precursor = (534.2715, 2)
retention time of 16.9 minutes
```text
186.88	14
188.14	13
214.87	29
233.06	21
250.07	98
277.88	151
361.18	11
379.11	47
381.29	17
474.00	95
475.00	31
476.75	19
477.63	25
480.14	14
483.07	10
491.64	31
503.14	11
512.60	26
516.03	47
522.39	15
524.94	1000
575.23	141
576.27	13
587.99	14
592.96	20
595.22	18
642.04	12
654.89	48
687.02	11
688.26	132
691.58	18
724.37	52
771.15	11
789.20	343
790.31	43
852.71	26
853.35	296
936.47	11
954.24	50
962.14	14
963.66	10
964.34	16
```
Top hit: LTEEDVYAK
Confidence in the match: confident
Chemical formula: C47H74N10O18; Share of listed intensity explained: 48%; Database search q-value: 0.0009; Protein: Pyruvate carboxylase (C8U37_10548, A0A2T5IMW3); Residues whose order the peaks leave open: E4-K9
Ion assignments:
| m/z | ion |
|---|---|
| 214.87 | b2 |
| 477.63 | y8++ |
| 524.94 | p-H2O++ |
| 724.37 | y6 |
| 853.35 | y7 |
| 954.24 | y8 |

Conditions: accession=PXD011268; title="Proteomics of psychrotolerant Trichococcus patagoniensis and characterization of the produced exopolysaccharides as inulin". The analysed material came from Trichococcus patagoniensis. Sample details: strain: DSM 18806T; material: cells; treatment: growth at 30 °C; extract: French press lysate, in-gel tryptic digest; fraction: gel slice d. Peptides were produced with trypsin as the protease. Which instrument and fragmentation? LTQ Orbitrap and CID. Fragment tolerance: 0.5 m/z.